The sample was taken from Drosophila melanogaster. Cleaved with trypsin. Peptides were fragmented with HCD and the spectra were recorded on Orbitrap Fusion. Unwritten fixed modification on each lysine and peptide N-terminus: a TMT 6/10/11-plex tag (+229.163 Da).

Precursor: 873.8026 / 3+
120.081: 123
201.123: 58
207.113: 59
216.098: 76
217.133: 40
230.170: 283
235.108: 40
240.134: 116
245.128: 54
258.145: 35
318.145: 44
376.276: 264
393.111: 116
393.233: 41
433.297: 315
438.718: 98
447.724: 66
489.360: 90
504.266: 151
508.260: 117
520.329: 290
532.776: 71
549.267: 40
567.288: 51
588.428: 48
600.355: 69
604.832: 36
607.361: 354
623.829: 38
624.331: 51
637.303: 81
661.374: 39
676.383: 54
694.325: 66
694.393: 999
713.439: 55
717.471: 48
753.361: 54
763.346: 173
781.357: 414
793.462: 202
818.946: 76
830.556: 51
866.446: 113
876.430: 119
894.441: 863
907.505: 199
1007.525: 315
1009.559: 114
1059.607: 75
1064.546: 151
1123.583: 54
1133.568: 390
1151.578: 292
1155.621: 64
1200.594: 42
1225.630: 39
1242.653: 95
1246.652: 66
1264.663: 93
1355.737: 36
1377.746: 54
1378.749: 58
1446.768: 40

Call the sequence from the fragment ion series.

Neutral mass 2618.386 Da (precursor m/z 873.8026, 3+).

From the C-terminus, the y series, with water plus one proton (19.018) as its origin:
y1 376.276: +357.258 = K(+229.16)
y2 433.297: +57.021 = G
y3 520.329: +87.032 = S
y4 607.361: +87.032 = S
y5 694.393: +87.032 = S
y6 793.462: +99.069 = V
y7 907.505: +114.043 = N
y9 1155.621: +248.116 = a gap, perhaps F + T
y10 1242.653: +87.032 = S
y11 1355.737: +113.084 = L/I
From the last y ion to the whole peptide (MH+): 1263.66 = a gap that this step does not resolve

b ions, from the N-terminus, starting at a proton (1.007):
b1 393.233: +392.226 = Y with the terminal +229.16
b2 508.260: +115.027 = D
b3 637.303: +129.043 = E
b4 694.325: +57.022 = G
b5 781.357: +87.032 = S
b6 894.441: +113.084 = L/I
b7 1007.525: +113.084 = L/I
b8 1064.546: +57.021 = G
b9 1151.578: +87.032 = S
b10 1264.663: +113.085 = L/I
b11 1377.746: +113.083 = L/I

That gives YDEGSLLGSLLS{248.116}NVSSSGK; these steps do not settle the rest. Mass does not tell L from I, so L stands for either.

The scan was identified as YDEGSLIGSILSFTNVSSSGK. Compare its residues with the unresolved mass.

The gap of 248.116 is FT, calculated 248.116.
Peptide mass: 2618.385 Da (calculated).

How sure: 0.99
Fragment annotation:
ion	m/z
immonium F	120.081
internal-SL	201.123
internal-SF-28	207.113
internal-TN	216.098
intact tag	230.170
internal-SF	235.108
internal-GSL-18	240.134
internal-GSL	258.145
y(1)	376.276
b(1)	393.233
y(2)	433.297
b(2)	508.260
y(3)	520.329
y(4)	607.361
b(3)	637.303
y(5)-18	676.383
b(4)	694.325
y(5)	694.393
a(5)	753.361
b(5)-18	763.346
b(5)	781.357
y(6)	793.462
a(6)	866.446
b(6)-18	876.430
b(6)	894.441
y(7)	907.505
b(7)	1007.525
b(8)	1064.546
a(9)	1123.583
b(9)-18	1133.568
b(9)	1151.578
y(9)	1155.621
y(10)-17	1225.630
y(10)	1242.653
b(10)-18	1246.652
b(10)	1264.663
y(11)	1355.737
b(11)	1377.746
b(11) iso1	1378.749
b(12)-18	1446.768